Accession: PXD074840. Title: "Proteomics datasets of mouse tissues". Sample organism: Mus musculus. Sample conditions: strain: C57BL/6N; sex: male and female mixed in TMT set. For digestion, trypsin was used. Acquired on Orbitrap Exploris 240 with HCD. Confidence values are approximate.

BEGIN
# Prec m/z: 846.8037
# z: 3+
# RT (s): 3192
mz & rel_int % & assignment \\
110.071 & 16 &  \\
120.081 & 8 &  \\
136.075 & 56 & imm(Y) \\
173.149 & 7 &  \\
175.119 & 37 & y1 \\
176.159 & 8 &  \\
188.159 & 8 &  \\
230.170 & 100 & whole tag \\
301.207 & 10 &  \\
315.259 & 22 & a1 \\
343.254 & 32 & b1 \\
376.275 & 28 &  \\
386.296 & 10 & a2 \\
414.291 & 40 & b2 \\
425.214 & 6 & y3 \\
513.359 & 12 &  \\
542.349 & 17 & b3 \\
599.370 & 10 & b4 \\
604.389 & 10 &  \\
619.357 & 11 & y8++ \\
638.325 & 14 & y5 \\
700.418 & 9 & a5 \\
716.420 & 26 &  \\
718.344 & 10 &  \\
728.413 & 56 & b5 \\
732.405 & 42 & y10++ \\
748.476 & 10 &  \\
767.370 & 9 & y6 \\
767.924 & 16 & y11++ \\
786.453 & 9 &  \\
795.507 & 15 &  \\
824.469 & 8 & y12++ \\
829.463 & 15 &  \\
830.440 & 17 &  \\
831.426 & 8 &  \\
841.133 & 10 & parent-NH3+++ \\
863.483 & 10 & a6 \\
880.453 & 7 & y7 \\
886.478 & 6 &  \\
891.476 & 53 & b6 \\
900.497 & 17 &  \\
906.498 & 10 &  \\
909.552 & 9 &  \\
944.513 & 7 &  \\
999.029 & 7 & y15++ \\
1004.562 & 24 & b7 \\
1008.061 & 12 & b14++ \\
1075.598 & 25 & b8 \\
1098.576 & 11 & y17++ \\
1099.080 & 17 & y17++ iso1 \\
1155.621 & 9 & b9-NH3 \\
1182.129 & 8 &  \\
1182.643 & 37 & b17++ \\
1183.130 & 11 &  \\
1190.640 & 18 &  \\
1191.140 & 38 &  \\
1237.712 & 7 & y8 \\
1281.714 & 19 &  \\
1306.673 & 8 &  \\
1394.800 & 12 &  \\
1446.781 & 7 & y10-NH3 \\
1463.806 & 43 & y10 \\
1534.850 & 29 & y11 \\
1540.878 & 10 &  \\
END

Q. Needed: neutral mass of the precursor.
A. Evaluating 3 × (m/z − 1.00728) gives 2537.389 Da.

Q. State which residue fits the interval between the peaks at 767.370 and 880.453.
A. The gap equals 113.083 and corresponds to leucine or isoleucine (L/I), which has a residue mass of 113.084.

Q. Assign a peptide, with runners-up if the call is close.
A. (+229.16)-LAQGEYIAPEK(+229.16)IENVYSR
Confidence: high, 99%
Competing matches: none close